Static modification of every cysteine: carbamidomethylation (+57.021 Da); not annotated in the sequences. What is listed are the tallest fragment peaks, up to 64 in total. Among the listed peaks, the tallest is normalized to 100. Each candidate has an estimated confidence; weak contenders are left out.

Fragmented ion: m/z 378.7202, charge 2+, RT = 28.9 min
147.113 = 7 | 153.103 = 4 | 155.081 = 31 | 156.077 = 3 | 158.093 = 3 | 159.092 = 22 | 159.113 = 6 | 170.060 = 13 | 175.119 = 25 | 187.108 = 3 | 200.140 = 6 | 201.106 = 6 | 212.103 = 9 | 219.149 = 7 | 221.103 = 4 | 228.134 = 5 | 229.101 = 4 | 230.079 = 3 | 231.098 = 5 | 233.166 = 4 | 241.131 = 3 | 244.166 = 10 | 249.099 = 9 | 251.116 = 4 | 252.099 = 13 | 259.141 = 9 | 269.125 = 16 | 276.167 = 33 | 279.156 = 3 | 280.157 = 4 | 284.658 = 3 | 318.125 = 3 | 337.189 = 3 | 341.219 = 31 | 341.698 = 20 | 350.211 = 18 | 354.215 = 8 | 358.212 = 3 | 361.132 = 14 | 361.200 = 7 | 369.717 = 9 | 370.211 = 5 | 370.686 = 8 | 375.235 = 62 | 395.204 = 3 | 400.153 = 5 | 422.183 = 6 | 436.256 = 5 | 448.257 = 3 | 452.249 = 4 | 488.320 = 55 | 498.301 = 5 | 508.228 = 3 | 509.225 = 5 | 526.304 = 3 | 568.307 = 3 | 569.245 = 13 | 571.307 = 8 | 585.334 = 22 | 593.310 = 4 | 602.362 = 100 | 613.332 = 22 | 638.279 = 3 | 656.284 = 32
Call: GPNLVTR (secure, 99%)
Mods: none
Calculated monoisotopic mass: 755.4290 Da
Intensity explained: 58%
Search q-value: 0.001
Source protein: Albumin (Alb, P07724)
Organism: Mus musculus
Termini: one end was not made by the enzyme
Assigned peaks:
175.119: y1
276.167: y2
375.235: y3
488.320: y4
602.362: y5
350.211: y6(2+)
155.081: b2
269.125: b3
158.093: y1-NH3
259.141: y2-NH3
358.212: y3-NH3
585.334: y5-NH3
341.698: y6-NH3(2+)
251.116: b3-H2O
252.099: b3-NH3
241.131: a3
369.717: prec-H2O(2+)
370.211: prec-NH3(2+)
200.140: internal-NL-CO
212.103: internal-PN
228.134: internal-NL

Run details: The sample was taken from Mus musculus. Sample conditions: genotype: wild type; material: platelet releasate; treatment: thrombin 0.5 U/ml; time: 5 min; sex: male. Proteins were digested with trypsin. Setup: Q Exactive HF, HCD.